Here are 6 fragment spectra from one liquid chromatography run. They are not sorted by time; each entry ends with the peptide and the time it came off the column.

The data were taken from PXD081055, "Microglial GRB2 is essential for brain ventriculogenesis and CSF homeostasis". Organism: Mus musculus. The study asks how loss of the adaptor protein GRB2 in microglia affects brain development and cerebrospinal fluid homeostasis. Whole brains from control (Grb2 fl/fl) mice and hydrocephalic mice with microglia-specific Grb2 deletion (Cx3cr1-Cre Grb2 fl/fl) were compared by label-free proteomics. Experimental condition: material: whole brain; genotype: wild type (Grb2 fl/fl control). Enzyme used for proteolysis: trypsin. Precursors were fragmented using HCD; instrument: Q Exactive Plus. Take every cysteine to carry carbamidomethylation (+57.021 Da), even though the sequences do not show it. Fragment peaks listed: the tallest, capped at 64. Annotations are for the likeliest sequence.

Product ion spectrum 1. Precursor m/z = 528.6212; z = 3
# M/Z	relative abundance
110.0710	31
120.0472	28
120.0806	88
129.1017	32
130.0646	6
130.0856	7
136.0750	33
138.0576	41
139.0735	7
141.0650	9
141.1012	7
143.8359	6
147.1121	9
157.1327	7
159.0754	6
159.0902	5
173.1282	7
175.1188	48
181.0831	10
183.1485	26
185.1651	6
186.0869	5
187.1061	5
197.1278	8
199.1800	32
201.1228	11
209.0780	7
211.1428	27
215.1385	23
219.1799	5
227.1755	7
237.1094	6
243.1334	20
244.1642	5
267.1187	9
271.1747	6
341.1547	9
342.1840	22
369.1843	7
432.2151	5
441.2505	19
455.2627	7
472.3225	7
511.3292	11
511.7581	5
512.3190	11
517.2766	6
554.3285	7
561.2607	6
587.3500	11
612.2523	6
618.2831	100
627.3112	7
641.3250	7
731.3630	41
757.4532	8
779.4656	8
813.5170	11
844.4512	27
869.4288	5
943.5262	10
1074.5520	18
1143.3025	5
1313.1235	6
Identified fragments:
y1: 175.1188
y3: 432.2151
y4: 561.2607
y5: 618.2831
y6: 731.3630
y7: 844.4512
y8: 943.5262
y9: 1074.5520
b6: 641.3250
a2: 159.0754
int. PLM: 342.1840
int. PLMV: 441.2505
Interpretation: ADIPLMVIIGEQER - high
Recorded at 146.3 min

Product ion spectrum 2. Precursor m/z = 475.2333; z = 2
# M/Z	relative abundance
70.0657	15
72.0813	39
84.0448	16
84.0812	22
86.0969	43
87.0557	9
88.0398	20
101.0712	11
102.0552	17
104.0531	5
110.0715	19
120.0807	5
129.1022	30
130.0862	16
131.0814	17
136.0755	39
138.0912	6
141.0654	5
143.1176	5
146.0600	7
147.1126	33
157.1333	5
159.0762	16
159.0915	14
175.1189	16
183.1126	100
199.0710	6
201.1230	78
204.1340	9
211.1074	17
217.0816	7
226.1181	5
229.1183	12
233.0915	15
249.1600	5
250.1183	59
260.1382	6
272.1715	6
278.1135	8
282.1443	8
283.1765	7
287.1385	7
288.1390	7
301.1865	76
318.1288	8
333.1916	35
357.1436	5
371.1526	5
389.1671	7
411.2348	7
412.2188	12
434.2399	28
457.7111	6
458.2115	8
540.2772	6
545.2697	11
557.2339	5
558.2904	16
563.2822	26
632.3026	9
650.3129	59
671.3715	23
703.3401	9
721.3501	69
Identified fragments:
y1: 147.1126
y2: 333.1916
y3: 434.2399
y4: 563.2822
y4^2: 282.1443
y5: 650.3129
y6: 721.3501
b2: 229.1183
y1-18: 129.1022
y1-17: 130.0862
y4-18: 545.2697
y5-18: 632.3026
y6-18: 703.3401
b2-18: 211.1074
a1: 102.0552
a2: 201.1230
int. SET: 318.1288
int. ASET: 389.1671
immonium V: 72.0813
immonium E-18: 84.0448
immonium K-17: 84.0812
immonium W: 159.0915
Interpretation: EVASETWK - high
Recorded at 34.4 min

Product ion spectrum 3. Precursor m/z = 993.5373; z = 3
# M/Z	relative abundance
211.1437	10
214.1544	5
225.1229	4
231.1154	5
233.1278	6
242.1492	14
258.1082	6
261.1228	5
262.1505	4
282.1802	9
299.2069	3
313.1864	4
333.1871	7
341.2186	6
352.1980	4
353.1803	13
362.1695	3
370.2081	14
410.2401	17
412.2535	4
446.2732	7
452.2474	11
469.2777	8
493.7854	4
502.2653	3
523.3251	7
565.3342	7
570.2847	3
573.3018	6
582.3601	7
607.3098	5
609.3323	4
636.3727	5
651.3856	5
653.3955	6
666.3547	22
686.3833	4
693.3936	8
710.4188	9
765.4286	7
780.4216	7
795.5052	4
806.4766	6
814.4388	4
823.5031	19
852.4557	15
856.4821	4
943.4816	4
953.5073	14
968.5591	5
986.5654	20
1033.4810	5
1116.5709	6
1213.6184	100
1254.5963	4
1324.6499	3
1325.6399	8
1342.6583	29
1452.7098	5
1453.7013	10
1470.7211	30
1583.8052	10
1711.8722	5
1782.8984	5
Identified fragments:
y2: 262.1505
y3: 333.1871
y4: 446.2732
y5: 609.3323
y6: 666.3547
y7: 765.4286
y8: 852.4557
y9: 953.5073
y10: 1116.5709
y11: 1213.6184
y11^2: 607.3098
y12: 1342.6583
y13: 1470.7211
y14: 1583.8052
y15: 1711.8722
y16: 1782.8984
b2: 242.1492
b3: 370.2081
b4: 469.2777
b5: 582.3601
b6: 653.3955
b7: 710.4188
b8: 823.5031
b9: 986.5654
y12-18: 1324.6499
y12-17: 1325.6399
y13-18: 1452.7098
y13-17: 1453.7013
b2-17: 225.1229
b3-18: 352.1980
b3-17: 353.1803
b4-17: 452.2474
b5-17: 565.3342
b6-17: 636.3727
b7-17: 693.3936
b8-17: 806.4766
b9-18: 968.5591
a2: 214.1544
a8: 795.5052
int. PI: 211.1437
int. YP-28: 233.1278
int. QE: 258.1082
int. YP: 261.1228
int. PIA: 282.1802
int. IAQ: 313.1864
int. LQV: 341.2186
int. PYT: 362.1695
int. PIAQ: 410.2401
int. QVLA: 412.2535
int. PIAQI: 523.3251
int. PIAQIQ: 651.3856
Interpretation: QLQVLAGIYPIAQIQEPYTSVGYLASR - high
Recorded at 156.7 min

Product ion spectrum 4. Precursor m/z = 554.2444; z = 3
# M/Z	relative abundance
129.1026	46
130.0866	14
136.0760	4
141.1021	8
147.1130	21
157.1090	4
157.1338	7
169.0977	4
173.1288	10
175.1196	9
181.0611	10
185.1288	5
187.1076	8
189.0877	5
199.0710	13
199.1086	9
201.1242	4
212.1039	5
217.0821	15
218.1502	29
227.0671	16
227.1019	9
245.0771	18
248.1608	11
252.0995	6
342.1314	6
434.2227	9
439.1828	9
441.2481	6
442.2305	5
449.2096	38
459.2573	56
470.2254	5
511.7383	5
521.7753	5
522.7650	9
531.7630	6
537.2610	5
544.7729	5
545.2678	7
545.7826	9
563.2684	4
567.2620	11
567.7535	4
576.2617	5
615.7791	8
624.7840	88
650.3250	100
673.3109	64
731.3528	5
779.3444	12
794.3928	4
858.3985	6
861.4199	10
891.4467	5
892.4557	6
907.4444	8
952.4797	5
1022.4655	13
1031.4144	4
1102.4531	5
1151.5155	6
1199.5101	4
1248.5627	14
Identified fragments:
y1: 147.1130
y2: 218.1502
y4: 434.2227
y5: 563.2684
y7: 779.3444
y8: 907.4444
y9: 1022.4655
y9^2: 511.7383
y10: 1151.5155
y10^2: 576.2617
y11: 1248.5627
y11^2: 624.7840
y12^2: 673.3109
y12^3: 449.2096
b2: 245.0771
y1-18: 129.1026
y1-17: 130.0866
y2-17: 201.1242
y11-18^2: 615.7791
b2-18: 227.0671
a2: 217.0821
int. AP-28: 141.1021
int. AP: 169.0977
int. PE-28: 199.1086
int. PE: 227.1019
int. PED: 342.1314
int. PPED: 439.1828
int. PEDK: 470.2254
Interpretation: EDAPPEDKESESEAK - high
Recorded at 18.4 min

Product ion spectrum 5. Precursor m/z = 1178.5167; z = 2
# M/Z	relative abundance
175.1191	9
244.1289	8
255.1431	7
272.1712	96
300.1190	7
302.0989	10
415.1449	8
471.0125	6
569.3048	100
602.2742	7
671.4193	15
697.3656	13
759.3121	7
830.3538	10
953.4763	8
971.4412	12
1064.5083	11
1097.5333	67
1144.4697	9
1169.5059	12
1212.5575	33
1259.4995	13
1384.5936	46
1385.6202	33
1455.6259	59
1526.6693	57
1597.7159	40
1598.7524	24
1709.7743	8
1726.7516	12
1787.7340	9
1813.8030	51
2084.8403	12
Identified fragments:
y1: 175.1191
y2: 272.1712
y5: 569.3048
y6: 697.3656
y8: 953.4763
y10: 1097.5333
y11: 1212.5575
y13: 1384.5936
y14: 1455.6259
y15: 1526.6693
y16: 1597.7159
y17: 1726.7516
y18: 1813.8030
y19^2: 971.4412
b3: 300.1190
b4: 415.1449
b7: 759.3121
b8: 830.3538
b12: 1144.4697
b13: 1259.4995
b18: 1787.7340
b21: 2084.8403
y2-17: 255.1431
precursor-18^2: 1169.5059
int. DK: 244.1289
int. DAD: 302.0989
Interpretation: (+42.01)-ADADKSEAAAGDDGSQQQPAEPR - high
Recorded at 33.5 min

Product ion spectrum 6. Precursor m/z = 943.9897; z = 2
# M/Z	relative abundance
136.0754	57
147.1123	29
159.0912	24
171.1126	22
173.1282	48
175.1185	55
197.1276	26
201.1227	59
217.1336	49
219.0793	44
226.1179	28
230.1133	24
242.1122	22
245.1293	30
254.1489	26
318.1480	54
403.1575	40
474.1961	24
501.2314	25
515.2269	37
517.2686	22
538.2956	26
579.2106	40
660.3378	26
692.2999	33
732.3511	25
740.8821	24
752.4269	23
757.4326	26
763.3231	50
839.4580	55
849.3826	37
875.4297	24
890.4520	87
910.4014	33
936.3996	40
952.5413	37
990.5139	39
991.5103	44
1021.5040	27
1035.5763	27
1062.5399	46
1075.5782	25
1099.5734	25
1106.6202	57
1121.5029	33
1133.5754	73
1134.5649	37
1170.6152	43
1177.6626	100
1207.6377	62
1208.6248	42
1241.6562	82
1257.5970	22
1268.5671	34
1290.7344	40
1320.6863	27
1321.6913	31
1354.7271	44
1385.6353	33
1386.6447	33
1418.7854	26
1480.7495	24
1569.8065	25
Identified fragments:
y1: 175.1185
y4: 538.2956
y6: 752.4269
y7: 839.4580
y8: 952.5413
y9: 1099.5734
y10: 1170.6152
y11: 1241.6562
y12: 1354.7271
y9-64: 1035.5763
y10-64: 1106.6202
y12-64: 1290.7344
y14-64: 1418.7854
b6-18: 515.2269
immonium Y: 136.0754
Interpretation: AMTTGAIAAM(+15.99)LSTILYSR - high
Recorded at 155.2 min